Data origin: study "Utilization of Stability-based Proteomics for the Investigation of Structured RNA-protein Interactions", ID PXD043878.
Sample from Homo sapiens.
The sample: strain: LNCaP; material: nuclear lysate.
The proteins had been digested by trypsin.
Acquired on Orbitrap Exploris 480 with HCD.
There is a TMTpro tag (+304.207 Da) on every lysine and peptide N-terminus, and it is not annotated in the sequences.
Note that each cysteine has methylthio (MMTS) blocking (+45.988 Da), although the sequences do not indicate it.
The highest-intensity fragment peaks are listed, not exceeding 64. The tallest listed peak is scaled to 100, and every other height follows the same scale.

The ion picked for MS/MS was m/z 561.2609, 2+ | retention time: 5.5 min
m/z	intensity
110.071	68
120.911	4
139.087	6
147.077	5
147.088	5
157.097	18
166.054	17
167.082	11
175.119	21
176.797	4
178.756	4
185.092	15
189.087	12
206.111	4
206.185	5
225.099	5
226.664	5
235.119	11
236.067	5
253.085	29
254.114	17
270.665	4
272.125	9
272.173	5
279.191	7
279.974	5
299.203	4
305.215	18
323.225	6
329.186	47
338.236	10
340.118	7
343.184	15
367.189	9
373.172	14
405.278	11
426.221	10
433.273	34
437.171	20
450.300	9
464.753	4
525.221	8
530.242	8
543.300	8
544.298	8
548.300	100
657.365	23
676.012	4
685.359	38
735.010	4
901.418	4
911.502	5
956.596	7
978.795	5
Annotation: y1 at 166.05, y2 at 253.09, y3 at 340.12, y4 at 437.17, b1 at 433.27, b2 at 548.30, b3 at 685.36, y2-CH4SO at 189.09, y4-CH4SO at 373.17, b5-H2O^2 at 426.22, a1 at 405.28, a3 at 657.37, int. PS-CO at 157.10, int. PS-H2O at 167.08, int. PS at 185.09, int. HP at 235.12, int. PSS-H2O at 254.11, int. PSS at 272.13, immonium H at 110.07, tag ion at 305.22
Assignment: QDHPSSM[+15.9949]
Chance of being right: 0.99
Not ruled out: none
Elemental formula: C39[13C]7H73N11[15N]2O17S
Calculated monoisotopic mass: 1120.5144 Da
Intensity explained: 65%
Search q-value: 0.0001
Precursor neutral mass: 1120.507 Da